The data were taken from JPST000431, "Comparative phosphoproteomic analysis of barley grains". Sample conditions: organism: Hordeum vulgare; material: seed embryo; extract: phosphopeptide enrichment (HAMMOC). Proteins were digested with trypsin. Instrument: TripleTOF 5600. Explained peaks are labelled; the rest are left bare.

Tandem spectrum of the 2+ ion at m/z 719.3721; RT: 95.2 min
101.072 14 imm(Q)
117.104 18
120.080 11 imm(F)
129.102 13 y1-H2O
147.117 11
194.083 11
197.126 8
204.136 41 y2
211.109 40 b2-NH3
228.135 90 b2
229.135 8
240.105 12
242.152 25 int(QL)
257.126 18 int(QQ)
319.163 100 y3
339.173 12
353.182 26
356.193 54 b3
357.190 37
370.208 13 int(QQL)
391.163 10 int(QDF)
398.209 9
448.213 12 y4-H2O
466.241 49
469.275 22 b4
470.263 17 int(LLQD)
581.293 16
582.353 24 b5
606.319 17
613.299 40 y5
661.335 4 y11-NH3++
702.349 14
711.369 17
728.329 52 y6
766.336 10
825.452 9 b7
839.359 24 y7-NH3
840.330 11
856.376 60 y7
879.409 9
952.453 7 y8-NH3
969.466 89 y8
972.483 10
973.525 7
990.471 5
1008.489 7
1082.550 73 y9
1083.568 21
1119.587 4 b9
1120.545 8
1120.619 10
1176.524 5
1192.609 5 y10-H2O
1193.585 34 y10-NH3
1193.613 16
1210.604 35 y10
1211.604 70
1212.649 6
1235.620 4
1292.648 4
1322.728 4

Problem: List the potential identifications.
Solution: VQQLLQDFFDGK
Posterior probability: 99%